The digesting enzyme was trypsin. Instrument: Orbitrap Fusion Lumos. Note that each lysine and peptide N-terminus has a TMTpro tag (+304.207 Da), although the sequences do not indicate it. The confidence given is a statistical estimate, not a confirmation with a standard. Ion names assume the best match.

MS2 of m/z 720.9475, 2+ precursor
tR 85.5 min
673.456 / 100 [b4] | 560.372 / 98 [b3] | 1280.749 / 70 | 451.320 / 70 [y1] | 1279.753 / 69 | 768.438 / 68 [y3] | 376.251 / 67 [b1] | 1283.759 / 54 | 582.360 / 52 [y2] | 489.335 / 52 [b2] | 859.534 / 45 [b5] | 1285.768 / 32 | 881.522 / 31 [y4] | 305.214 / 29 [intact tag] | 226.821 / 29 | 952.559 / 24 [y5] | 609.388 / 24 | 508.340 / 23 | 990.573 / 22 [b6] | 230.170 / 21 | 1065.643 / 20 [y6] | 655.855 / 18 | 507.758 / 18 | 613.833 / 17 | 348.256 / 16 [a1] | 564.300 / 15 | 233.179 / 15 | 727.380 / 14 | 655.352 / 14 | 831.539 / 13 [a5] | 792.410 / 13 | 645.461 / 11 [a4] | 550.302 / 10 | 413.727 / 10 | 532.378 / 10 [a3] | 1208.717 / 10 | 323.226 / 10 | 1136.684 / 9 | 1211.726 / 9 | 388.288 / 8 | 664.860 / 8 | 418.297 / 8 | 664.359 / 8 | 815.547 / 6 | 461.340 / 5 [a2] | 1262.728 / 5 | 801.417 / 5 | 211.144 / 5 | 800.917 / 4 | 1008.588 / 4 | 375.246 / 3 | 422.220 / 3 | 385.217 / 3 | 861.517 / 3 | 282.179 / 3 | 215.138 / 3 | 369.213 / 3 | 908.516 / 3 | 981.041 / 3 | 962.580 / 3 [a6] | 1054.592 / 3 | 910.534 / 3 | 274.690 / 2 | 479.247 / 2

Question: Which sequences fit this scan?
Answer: ALALWMK - 99%

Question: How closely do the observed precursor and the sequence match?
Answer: The error is -1.1 ppm relative to the theoretical m/z of 720.9483.